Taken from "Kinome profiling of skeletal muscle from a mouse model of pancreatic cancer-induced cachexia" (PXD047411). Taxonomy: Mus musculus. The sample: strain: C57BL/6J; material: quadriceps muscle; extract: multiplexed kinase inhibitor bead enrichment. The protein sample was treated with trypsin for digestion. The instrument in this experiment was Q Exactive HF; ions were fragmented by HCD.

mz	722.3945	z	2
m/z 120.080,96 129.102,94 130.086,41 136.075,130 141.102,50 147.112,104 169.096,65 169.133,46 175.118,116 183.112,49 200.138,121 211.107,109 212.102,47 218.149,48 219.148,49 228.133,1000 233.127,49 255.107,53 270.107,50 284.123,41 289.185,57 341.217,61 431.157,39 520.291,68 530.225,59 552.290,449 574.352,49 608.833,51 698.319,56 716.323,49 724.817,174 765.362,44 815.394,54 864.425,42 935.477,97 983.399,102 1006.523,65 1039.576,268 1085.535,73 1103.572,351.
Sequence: INIPADM[Oxidation]VSVVAAK [very high, 99%]
Mods: oxidation on M7; Precursor error: -4.1 ppm; Organism: Mus musculus; Observed mass: 1442.774 Da
Interpreted peaks: 129.102 [y1-H2O], 130.086 [y1-NH3], 141.102 [internal-PA-CO], 147.112 [y1], 169.096 [internal-PA], 200.138 [a2], 211.107 [b2-NH3], 218.149 [y2], 228.133 [b2], 284.123 [internal-PAD], 289.185 [y3], 341.217 [b3], 431.157 [internal-PADM[Oxidation]], 520.291 [y11-CH4SO 2+], 530.225 [internal-PADM[Oxidation]V], 552.290 [y11 2+], 574.352 [y6], 608.833 [y12 2+], 935.477 [y9], 1006.523 [y10], 1039.576 [y11-CH4SO], 1103.572 [y11]